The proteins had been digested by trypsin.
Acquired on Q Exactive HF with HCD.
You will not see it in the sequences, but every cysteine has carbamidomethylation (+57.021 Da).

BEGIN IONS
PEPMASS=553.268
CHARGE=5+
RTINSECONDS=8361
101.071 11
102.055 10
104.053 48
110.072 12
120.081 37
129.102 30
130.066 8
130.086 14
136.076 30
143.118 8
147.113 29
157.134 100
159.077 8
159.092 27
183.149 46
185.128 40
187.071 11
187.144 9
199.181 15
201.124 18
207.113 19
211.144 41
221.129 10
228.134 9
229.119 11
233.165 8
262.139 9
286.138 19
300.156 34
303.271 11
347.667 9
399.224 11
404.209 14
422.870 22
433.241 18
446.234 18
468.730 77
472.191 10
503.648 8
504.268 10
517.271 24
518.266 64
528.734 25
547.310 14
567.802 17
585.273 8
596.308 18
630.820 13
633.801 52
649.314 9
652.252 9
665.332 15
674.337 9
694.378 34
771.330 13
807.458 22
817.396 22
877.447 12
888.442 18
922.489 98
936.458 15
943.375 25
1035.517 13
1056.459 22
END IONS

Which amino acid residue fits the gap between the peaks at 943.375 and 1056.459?
The observed gap, 113.084, agrees with the residue mass of leucine or isoleucine (L/I), 113.084.

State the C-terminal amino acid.
Lysine [K].

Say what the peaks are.
101.071 = imm(Q), 102.055 = imm(E), 104.053 = imm(M), 110.072 = imm(H), 129.102 = y1-H2O, 130.086 = y1-NH3, 147.113 = y1, 262.139 = y2, 286.138 = IGD internal, 347.667 = b6^2, 399.224 = LIGD internal, 404.209 = b7^2, 422.870 = y11^3, 468.730 = b8^2, 472.191 = y8^2, 518.266 = b9^2, 528.734 = y9^2, 567.802 = b10^2, 585.273 = y10^2, 596.308 = b11^2, 630.820 = b12-H2O^2, 633.801 = y11^2, 674.337 = b13-H2O^2, 771.330 = y6, 936.458 = b8, 943.375 = y8, 1035.517 = b9, 1056.459 = y9

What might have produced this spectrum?
DGRDHIIEVVGSSMPLIGDHQDEDK
Estimated probability: 99%